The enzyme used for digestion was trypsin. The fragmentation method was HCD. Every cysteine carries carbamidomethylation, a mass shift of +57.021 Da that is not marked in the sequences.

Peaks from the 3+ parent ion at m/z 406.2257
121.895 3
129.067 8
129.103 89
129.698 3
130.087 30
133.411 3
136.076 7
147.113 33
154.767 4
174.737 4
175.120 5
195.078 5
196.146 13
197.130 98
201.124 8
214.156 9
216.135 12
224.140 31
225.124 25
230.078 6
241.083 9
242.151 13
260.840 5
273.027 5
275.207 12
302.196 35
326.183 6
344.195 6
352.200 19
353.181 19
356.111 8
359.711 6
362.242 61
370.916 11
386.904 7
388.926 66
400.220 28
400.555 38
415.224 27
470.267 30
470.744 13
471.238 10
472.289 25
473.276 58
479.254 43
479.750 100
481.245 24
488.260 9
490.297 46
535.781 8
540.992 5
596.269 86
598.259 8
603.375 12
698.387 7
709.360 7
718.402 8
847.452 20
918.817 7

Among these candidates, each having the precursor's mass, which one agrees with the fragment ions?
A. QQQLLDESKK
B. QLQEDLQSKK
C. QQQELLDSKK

Candidate B.

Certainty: very strong, 99%
Peak annotations: 479.750 = y8-NH3++, 129.103 = y1-H2O, 596.269 = b5-H2O, 362.242 = y3, 473.276 = y4-NH3, 490.297 = y4, 479.254 = y8-H2O++, 400.555 = precursor-H2O+++ isotope, 302.196 = y5++, 147.113 = y1, 224.140 = b2-H2O, 130.087 = y1-NH3, 400.220 = precursor-H2O+++, 415.224 = y7-H2O++, 472.289 = y4-H2O, 225.124 = b2-NH3, 481.245 = b4-H2O, 847.452 = y7, 353.181 = b3-NH3, 352.200 = b3-H2O, 242.151 = b2, 216.135 = SK internal, 603.375 = y5, 275.207 = y2, 488.260 = y8++, 214.156 = a2, 718.402 = y6, 535.781 = b9++, 709.360 = b6-H2O, 359.711 = y6++, 326.183 = QSK-H2O internal, 344.195 = QSK internal